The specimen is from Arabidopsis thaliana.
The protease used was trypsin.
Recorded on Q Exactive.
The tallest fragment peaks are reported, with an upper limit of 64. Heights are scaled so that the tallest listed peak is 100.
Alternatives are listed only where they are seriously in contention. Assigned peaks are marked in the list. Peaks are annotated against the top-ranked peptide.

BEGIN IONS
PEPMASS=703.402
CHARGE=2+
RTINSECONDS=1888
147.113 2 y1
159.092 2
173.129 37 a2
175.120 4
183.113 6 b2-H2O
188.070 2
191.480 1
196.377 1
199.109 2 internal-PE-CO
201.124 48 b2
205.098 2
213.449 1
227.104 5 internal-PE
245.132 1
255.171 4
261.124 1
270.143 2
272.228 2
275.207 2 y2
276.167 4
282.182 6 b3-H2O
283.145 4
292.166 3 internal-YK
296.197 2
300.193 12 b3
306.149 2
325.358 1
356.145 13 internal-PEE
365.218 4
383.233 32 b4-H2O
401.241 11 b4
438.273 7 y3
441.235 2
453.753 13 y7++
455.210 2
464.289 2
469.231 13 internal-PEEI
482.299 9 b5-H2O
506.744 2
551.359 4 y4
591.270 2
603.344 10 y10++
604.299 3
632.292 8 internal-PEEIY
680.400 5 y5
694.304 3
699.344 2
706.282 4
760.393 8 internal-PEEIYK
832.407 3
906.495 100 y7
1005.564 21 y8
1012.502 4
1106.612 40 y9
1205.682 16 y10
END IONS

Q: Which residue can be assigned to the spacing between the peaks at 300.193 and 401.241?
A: Spacing 101.048 -> threonine (T), residue mass 101.048.

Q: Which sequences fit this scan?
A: SLVTVPEEIYKK (prob. 99%)